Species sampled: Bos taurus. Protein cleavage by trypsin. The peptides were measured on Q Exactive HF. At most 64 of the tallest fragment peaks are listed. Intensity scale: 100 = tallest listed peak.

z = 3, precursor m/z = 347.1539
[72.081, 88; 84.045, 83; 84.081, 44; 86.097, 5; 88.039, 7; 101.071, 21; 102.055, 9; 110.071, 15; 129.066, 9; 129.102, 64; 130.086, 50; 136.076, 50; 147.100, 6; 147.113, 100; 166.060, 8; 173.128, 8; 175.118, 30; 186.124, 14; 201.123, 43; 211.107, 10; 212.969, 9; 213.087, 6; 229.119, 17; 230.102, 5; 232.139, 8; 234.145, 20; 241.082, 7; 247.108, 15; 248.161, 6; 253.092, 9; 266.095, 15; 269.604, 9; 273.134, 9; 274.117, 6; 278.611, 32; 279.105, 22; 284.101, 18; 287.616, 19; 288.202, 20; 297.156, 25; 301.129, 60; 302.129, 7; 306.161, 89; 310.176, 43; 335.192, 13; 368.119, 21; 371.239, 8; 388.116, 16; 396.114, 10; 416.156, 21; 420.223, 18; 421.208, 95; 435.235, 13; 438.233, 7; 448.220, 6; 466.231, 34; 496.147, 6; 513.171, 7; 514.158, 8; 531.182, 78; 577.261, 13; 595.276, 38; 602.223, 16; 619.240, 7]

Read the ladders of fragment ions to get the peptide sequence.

At charge 3+, a precursor m/z of 347.1539 gives a neutral mass of 1038.440 Da.

y ions: C-terminus first, starting mass water plus a proton (19.018):
y1 147.113: +128.095 = K
y2 310.176: +163.063 = Y
y3 438.233: +128.057 = Q
What is left from the last y ion to MH+: 601.21 = an unread stretch

Start at 1.007 (a proton) and follow the b series from the N-terminus:
b2 301.129: +300.122 = possibly H + Y, or N + W (order not shown)
b3 416.156: +115.027 = D
b4 531.182: +115.026 = D
b5 602.223: +71.041 = A
From the end of the b ladder to the whole peptide (MH+, less water): 419.21 = an unread stretch

Putting the steps together: {300.122}DDAQYK. This is not a full sequence.

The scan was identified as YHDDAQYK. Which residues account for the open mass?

300.122 = YH (calculated 300.122)
Total: 1038.441 Da calculated, 1038.440 Da from the precursor.

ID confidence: 99%
Peaks accounted for:
y1 +K: 147.113
y2 +Y: 310.176
y3 +Q: 438.233
b2 +YH: 301.129
b3 +D: 416.156
b4 +D: 531.182
b4++: 266.095
b5 +A: 602.223
y1-H2O: 129.102
y1-NH3: 130.086
y3-H2O: 420.223
y3-NH3: 421.208
y3-NH3++: 211.107
b4-H2O: 513.171
a2: 273.134
internal HDD: 368.119
immonium Q-NH3: 84.045
immonium K-NH3: 84.081
immonium D: 88.039
immonium Q: 101.071
immonium H: 110.071
immonium Y: 136.076